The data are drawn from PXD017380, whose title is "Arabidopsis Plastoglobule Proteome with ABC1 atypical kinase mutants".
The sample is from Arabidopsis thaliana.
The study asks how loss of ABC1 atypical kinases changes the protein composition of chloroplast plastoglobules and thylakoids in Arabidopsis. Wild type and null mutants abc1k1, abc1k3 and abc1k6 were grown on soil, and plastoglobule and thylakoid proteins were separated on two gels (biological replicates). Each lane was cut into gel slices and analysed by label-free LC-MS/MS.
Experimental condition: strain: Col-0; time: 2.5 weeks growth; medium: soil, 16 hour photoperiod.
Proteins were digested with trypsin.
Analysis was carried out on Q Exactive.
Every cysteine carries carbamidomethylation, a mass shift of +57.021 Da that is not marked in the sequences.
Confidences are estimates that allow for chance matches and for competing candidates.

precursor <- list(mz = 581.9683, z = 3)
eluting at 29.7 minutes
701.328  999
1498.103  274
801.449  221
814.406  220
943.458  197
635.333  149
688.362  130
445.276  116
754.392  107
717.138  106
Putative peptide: LRSDGGDIELDQLNAK (90%)
Modifications: none
Calculated mass: 1742.8799 Da
Error: +1.8 ppm
Share of listed intensity explained: 75%
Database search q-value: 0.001
Precursor neutral mass: 1742.883 Da
Assigned peaks: [(445.28, "y_4"), (688.36, "y_6"), (701.33, "b_7"), (801.45, "y_7"), (814.41, "b_8"), (943.46, "b_9")]